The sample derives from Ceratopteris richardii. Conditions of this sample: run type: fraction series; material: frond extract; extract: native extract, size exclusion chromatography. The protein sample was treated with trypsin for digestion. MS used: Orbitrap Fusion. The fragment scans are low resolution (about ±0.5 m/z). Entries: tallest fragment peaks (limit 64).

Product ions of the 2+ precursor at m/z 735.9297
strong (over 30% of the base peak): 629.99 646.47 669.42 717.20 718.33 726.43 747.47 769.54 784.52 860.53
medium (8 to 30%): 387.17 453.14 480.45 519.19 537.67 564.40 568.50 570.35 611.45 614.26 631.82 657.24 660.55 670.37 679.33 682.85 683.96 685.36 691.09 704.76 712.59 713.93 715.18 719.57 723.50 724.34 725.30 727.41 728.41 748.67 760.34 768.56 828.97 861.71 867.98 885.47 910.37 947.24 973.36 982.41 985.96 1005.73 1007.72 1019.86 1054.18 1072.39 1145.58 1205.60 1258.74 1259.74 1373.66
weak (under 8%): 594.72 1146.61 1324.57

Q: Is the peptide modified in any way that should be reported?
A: No, there is none to report.

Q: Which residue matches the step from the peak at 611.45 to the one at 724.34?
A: Spacing 112.89 -> leucine or isoleucine (L/I), residue mass 113.08.

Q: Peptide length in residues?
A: Peptide length = 14 residues.

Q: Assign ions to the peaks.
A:
| m/z | ion |
|---|---|
| 646.47 | y6 |
| 747.47 | y7 |
| 860.53 | y8 |
| 1145.58 | y11 |
| 1258.74 | y12 |
| 629.99 | y12++ |
| 611.45 | b6 |
| 724.34 | b7 |
| 1324.57 | b13 |
| 480.45 | b5-H2O |
| 1007.72 | b10-H2O |
| 726.43 | precursor-H2O++ |
| 725.30 | b7 iso1 |
| 861.71 | y8 iso1 |
| 1146.61 | y11 iso1 |

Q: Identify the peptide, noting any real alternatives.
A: LVLGDIITSLNGQK
P(correct): 99%
Alternatives: none in contention